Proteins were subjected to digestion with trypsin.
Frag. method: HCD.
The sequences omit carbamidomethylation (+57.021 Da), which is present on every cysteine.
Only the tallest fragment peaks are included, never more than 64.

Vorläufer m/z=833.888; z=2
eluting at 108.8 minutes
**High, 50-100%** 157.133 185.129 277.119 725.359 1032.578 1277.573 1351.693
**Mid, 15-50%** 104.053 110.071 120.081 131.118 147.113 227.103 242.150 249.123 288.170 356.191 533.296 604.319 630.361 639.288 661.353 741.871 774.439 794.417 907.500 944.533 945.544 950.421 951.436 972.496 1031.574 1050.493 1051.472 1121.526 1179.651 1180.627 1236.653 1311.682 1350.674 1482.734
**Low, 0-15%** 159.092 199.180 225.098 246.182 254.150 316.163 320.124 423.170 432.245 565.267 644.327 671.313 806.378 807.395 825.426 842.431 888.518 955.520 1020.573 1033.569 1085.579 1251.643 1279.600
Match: FELPEDELEEFNR
Probability: 0.90
Calculated monoisotopic mass: 1665.7522 Da; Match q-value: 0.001; Observed mass: 1665.761 Da
Fragment matches: 277.119 [b2] | 1277.573 [y10] | 120.081 [imm. F] | 249.123 [a2] | 639.288 [y10^2] | 1051.472 [y8] | 807.395 [y6] | 565.267 [y4]